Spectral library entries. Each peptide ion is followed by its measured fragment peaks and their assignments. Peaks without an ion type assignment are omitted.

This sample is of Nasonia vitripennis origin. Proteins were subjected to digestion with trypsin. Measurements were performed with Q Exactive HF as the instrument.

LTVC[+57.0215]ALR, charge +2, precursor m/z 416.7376
72.0812 [26.3] immonium V; 86.0967 [100.0] immonium L/I; 173.1280 [38.3] internal TV-CO; 175.1185 [17.6] y1; 187.1435 [33.6] a2; 197.1276 [14.2] b2-H2O;
201.1231 [14.1] internal TV; 215.1383 [19.4] b2; 288.2020 [4.4] y2; 296.1956 [4.4] b3-H2O; 309.6721 [5.5] y5 2+; 359.2396 [9.4] y3;
519.2695 [42.9] y4; 618.3366 [38.0] y5; 719.3828 [11.6] y6
Probability correct: 99%

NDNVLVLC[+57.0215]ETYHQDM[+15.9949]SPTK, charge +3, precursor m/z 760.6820
185.1648 [19.2] internal VL-CO; 213.1592 [26.4] internal VL; 230.0768 [94.5] b2; 327.0929 [17.7] b3-NH3; 327.2019 [19.1] y3-H2O; 344.1192 [73.5] b3;
345.2128 [23.8] y3; 415.1902 [21.7] a4; 443.1874 [51.8] b4; 579.2781 [23.3] y5; 756.8079 [41.5] y12 2+; 781.3506 [22.8] y13-CH4SO 2+;
813.3494 [90.4] y13 2+; 822.3581 [21.5] y7; 830.8810 [16.8] y14-CH4SO 2+; 862.8833 [77.1] y14 2+; 887.4269 [25.6] y15-CH4SO 2+; 919.4243 [100.0] y15 2+;
959.4227 [33.3] y8; 968.9627 [18.9] y16 2+; 1223.5349 [18.8] y10
Probability correct: 99%

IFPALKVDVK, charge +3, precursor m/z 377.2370
84.0811 [14.8] immonium K-NH3; 86.0968 [100.0] immonium L/I; 120.0807 [45.4] immonium F; 129.1020 [41.8] y1-H2O; 130.0860 [10.4] y1-NH3; 141.1019 [9.5] internal PA-CO;
147.1124 [24.5] y1; 169.0967 [13.2] internal PA; 228.1701 [4.0] y2-H2O; 233.1641 [31.6] a2; 242.1863 [3.7] internal LK; 246.1805 [32.5] y2;
261.1592 [5.1] b2; 282.1796 [5.4] internal PAL; 435.2751 [20.4] y8 2+; 460.2764 [3.8] y4; 588.3715 [3.7] y5; 624.3677 [14.5] internal PALKVD;
701.4542 [7.5] y6; 772.4916 [9.0] y7
Probability correct: 99%

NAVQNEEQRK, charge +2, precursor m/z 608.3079
84.0814 [17.9] immonium K-NH3; 129.1019 [65.3] y1-H2O; 147.1129 [14.1] y1; 158.0928 [73.8] a2; 186.0874 [78.1] b2; 257.1579 [11.6] a3;
285.1551 [95.4] b3; 457.7255 [15.5] y7-NH3 2+; 515.7675 [69.5] y8 2+; 551.2860 [18.9] y9 2+; 599.3038 [14.9] prec-H2O 2+; 689.3608 [16.5] y5;
803.4063 [75.8] y6; 914.4336 [37.5] y7-NH3; 931.4610 [100.0] y7; 1030.5211 [48.6] y8
Probability correct: 99%